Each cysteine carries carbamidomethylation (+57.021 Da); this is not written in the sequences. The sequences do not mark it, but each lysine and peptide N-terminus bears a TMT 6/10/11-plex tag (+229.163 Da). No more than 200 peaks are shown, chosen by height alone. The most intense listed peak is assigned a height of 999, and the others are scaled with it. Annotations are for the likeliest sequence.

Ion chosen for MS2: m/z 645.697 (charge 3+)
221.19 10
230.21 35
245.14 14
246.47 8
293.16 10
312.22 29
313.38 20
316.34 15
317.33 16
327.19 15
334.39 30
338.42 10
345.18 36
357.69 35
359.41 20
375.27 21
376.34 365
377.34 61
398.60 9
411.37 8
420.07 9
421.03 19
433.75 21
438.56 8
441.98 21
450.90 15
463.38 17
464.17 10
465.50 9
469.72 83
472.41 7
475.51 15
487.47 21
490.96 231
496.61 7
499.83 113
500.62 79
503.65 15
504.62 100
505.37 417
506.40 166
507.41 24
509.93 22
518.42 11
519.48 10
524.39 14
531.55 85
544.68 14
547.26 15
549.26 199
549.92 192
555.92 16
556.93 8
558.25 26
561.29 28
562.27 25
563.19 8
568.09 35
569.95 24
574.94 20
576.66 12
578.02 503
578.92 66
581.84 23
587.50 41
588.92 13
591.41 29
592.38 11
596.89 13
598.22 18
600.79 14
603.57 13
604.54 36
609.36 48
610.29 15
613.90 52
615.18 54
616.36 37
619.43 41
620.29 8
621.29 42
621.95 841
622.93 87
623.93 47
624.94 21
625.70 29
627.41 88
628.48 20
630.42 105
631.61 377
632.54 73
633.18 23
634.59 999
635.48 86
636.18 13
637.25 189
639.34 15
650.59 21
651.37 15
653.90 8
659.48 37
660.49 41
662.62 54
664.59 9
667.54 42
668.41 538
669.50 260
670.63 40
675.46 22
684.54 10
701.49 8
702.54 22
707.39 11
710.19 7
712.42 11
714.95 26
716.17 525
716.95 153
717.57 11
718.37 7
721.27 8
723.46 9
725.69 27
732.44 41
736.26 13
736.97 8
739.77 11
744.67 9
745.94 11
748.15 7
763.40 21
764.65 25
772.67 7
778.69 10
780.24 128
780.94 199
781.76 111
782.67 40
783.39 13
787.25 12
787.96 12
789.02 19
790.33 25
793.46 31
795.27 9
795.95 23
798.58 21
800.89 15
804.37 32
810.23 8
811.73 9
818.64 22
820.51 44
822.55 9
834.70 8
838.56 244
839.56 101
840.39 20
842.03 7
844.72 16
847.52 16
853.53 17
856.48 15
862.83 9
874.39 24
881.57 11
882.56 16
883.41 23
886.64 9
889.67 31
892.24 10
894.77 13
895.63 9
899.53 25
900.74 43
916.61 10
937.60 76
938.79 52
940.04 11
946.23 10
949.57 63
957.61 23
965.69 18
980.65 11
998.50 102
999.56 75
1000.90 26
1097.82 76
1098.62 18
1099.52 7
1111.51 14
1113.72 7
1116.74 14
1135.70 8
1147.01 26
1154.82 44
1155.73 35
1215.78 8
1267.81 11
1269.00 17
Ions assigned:
* 376.34 = y1+
* 505.37 = y2+
* 668.41 = y3+
* 838.56 = y5+
* 937.60 = y6+
* 469.72 = y6++
* 345.18 = b1+
* 798.58 = b5+
* 899.53 = b6+
* 998.50 = b7+
* 499.83 = b7++
* 549.26 = b8++
* 1154.82 = b9+
* 578.02 = b9++
* 634.59 = b10++
* 716.17 = b11++
* 820.51 = y5-H2O+
* 490.96 = b7-H2O++
* 377.34 = y1+ isotope
* 506.40 = y2+ isotope
* 839.56 = y5+ isotope
* 938.79 = y6+ isotope
* 999.56 = b7+ isotope
* 1155.73 = b9+ isotope
Peptide call: DPLNETVVGLYQ(deam)K [0.99]
Elemental formula: C82[13C]8H145N17[15N]2O27
Monoisotopic mass: 1934.0766 Da
Backbone bonds with an ion: 9 of 12
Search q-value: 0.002
Order taken from the database: P2-E5

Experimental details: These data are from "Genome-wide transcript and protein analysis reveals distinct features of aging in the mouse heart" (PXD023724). Derived from Mus musculus. Whole hearts lysed in SDS buffer, reduced/alkylated, methanol/chloroform precipitated, Lys-C/trypsin digested, TMT 10-plex labelled, basic reversed-phase fractionated into 24 fractions, LC-MS/MS on Orbitrap Fusion. Recorded for this sample: strain: Diversity Outbred; material: heart; mixed in run: 10 mice of ages 6, 12 and 18 months, both sexes. Enzyme: trypsin. Fragment spectra were generated by CID and measured on Orbitrap Fusion. Fragment masses are of low resolution, good to about 0.5 m/z.